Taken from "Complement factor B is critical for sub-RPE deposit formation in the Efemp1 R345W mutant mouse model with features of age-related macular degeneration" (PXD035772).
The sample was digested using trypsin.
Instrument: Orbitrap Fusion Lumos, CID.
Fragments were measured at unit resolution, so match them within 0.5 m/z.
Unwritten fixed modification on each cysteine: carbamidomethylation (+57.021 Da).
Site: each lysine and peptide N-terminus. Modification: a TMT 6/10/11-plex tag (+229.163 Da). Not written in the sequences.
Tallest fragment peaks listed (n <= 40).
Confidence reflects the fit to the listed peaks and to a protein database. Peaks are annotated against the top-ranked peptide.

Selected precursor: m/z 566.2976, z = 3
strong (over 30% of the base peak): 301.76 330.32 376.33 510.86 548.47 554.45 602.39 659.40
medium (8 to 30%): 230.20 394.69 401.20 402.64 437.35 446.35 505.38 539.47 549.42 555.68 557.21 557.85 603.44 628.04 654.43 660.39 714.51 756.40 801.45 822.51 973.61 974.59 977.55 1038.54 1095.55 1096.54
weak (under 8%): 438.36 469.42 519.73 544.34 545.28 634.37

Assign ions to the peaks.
{"y1": 376.33, "y2": 505.38, "y3": 602.39, "y3(2+)": 301.76, "y4": 659.40, "y4(2+)": 330.32, "y5(2+)": 394.69, "b4": 634.37, "b6": 822.51, "b8": 1038.54, "b8(2+)": 519.73, "b9": 1095.55, "b9(2+)": 548.47, "b7-H2O(2+)": 446.35, "b8-H2O(2+)": 510.86, "b9-H2O(2+)": 539.47, "y3 iso1": 603.44, "y4 iso1": 660.39, "b9 iso1": 1096.54}

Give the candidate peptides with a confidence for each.
1) DAFASTSEGPEK, probability 99%

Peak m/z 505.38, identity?
Ion y2 is the peak at m/z 505.38: the last 2 residues (EK), charge 1+.

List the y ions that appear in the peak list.
y1, y2, y3, y4 and y5.

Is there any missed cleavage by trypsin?
None.

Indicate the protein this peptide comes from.
Soluble lamin-associated protein of 75 kDa (Fam169a, Q5XG69), residues 308 to 319.